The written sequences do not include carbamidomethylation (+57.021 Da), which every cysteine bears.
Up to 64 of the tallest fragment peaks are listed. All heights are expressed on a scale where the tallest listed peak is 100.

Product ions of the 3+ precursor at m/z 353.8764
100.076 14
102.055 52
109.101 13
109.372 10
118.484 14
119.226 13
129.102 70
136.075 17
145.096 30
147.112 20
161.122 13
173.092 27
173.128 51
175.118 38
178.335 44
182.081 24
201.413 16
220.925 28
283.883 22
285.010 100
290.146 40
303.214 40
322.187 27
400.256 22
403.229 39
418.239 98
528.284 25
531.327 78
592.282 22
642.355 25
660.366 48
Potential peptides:
* KASIEIDRK - 0.99
Elemental formula: C45H82N14O15
Precursor error: -1.0 ppm
Neutral mass: 1058.607 Da
Marked peaks:
100.076 14 unknown
102.055 52 imm. E
109.101 13 unknown
109.372 10 unknown
118.484 14 unknown
119.226 13 unknown
129.102 70 y1-H2O
136.075 17 unknown
145.096 30 unknown
147.112 20 y1
161.122 13 unknown
173.092 27 unknown
173.128 51 unknown
175.118 38 unknown
178.335 44 unknown
182.081 24 unknown
201.413 16 unknown
220.925 28 unknown
283.883 22 unknown
285.010 100 unknown
290.146 40 unknown
303.214 40 y2
322.187 27 unknown
400.256 22 b4
403.229 39 unknown
418.239 98 y3
528.284 25 unknown
531.327 78 y4
592.282 22 unknown
642.355 25 y5-H2O
660.366 48 y5

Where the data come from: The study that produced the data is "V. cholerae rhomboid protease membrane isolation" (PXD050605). In terms of species, the sample is from Vibrio cholerae O1 biovar El Tor str. N16961. Peptides were generated by digestion with trypsin. MS instrument: Orbitrap Fusion Lumos.